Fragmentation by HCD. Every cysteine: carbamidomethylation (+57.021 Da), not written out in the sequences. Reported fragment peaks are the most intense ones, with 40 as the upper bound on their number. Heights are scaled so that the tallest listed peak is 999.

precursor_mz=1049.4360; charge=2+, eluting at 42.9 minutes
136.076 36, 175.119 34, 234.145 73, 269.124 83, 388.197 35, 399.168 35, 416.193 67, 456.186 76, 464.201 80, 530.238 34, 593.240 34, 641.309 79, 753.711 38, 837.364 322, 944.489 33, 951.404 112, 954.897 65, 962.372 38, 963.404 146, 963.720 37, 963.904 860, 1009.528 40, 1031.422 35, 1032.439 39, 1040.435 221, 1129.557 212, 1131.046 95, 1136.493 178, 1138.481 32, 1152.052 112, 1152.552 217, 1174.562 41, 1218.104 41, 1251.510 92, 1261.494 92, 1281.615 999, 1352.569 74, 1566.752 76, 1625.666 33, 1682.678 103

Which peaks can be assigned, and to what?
{"234.145": "y_2", "269.124": "b_3", "388.197": "a_4", "399.168": "b_4-NH3", "416.193": "b_4", "456.186": "b_5-NH3", "464.201": "y_4", "530.238": "b_6", "593.240": "y_5", "837.364": "y_7", "951.404": "y_8", "954.897": "y_19-H2O++", "962.372": "b_10", "963.904": "y_19++", "1040.435": "p-H2O++", "1136.493": "y_11", "1251.510": "y_12", "1261.494": "b_14", "1352.569": "y_13", "1625.666": "y_16", "1682.678": "y_17"}

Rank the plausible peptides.
- GNPFGGSETN(deam)GGANPFEDDSK	99%

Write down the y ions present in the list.
y2, y4, y5, y7, y8, y11, y12, y13, y16, y17 and y19.

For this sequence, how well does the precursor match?
The m/z calculates to 1049.4352, so the error is +0.7 ppm.

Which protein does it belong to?
Protein kinase C and casein kinase substrate in neurons protein 1 (PACSIN1, Q9BY11), residues 366 to 386.